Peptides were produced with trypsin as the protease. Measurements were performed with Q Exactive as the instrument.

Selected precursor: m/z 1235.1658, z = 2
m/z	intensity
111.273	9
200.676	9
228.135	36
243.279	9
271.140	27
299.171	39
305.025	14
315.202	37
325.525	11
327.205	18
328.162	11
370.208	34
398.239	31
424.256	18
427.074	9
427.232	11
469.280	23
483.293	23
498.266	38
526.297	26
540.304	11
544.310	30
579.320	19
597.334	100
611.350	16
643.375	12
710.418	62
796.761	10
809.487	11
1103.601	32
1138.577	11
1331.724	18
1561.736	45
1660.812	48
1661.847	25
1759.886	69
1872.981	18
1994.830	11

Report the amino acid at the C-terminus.
Lysine, i.e. K.

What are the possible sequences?
  GAVVAAGAIVVN[Deamidated]DVEPYTVVAGTPAK (confidence 0.95)

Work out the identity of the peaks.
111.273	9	n/a
200.676	9	n/a
228.135	36	b3
243.279	9	n/a
271.140	27	int(AAGA)
299.171	39	int(VAAG)
305.025	14	n/a
315.202	37	y3
325.525	11	n/a
327.205	18	b4
328.162	11	n/a
370.208	34	n/a
398.239	31	b5
424.256	18	n/a
427.074	9	n/a
427.232	11	n/a
469.280	23	b6
483.293	23	n/a
498.266	38	n/a
526.297	26	b7
540.304	11	n/a
544.310	30	y6
579.320	19	b8-H2O
597.334	100	b8
611.350	16	n/a
643.375	12	y7
710.418	62	b9
796.761	10	n/a
809.487	11	b10
1103.601	32	y11
1138.577	11	n/a
1331.724	18	y13
1561.736	45	n/a
1660.812	48	y16
1661.847	25	n/a
1759.886	69	y17
1872.981	18	y18
1994.830	11	n/a

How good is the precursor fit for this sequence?
The error is +0.3 ppm, given a calculated m/z of 1235.1654.

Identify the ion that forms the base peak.
m/z 597.334 = b8; the first 8 residues (GAVVAAGA), charge 1+.

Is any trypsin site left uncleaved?
None were missed.